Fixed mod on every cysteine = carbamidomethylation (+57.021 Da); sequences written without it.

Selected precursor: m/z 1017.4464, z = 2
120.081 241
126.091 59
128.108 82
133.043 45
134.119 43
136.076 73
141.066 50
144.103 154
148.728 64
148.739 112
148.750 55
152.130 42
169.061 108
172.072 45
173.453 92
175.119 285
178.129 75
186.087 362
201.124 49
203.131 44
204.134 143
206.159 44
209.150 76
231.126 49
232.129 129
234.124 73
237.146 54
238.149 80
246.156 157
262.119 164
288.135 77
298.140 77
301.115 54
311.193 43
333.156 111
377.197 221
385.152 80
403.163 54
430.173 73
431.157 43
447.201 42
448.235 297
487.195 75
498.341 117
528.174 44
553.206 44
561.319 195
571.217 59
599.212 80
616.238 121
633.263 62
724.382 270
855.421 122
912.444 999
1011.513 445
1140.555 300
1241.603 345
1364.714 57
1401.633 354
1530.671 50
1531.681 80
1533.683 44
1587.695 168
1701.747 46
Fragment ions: 175.119 (y(1)), 246.156 (y(2)), 377.197 (y(3)), 448.235 (y(4)), 561.319 (y(5)), 724.382 (y(6)), 855.421 (y(7)), 912.444 (y(8)), 1011.513 (y(9)), 1140.555 (y(10)), 1241.603 (y(11)), 1401.633 (y(12)), 1530.671 (y(13)), 1587.695 (y(14)), 1701.747 (y(15)), 186.087 (b(2)), 333.156 (b(3)), 447.201 (b(4)), 633.263 (b(6)), 169.061 (b(2)-NH3), 430.173 (b(4)-NH3), 487.195 (b(5)-NH3), 616.238 (b(6)-NH3), 172.072 (internal-NG), 234.124 (internal-NF-CO), 262.119 (internal-NF), 301.115 (internal-NGE), 120.081 (immonium F), 133.043 (immonium C(cam)), 136.076 (immonium Y), 1531.681 (y(13) M+1)
Sequence: ANFNGECTEVGMYLAMAR
Probability: 0.99
Also possible: nothing close
Calculated monoisotopic mass: 2032.8805 Da | Precursor mass error: -1.1 ppm | Share of listed intensity explained: 72% | Neutral mass: 2032.878 Da

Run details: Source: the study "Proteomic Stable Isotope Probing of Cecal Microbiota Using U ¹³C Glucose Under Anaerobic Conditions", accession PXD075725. Sample details: organism: mouse cecal microbiota; treatment: 100% U-13C glucose labelling; medium: deoxygenated M9 medium with 0.3 g/L sodium thioglycolate; setting: anaerobic incubation. Peptides were produced with trypsin as the protease. Spectra from Orbitrap Fusion Lumos, fragmentation method HCD.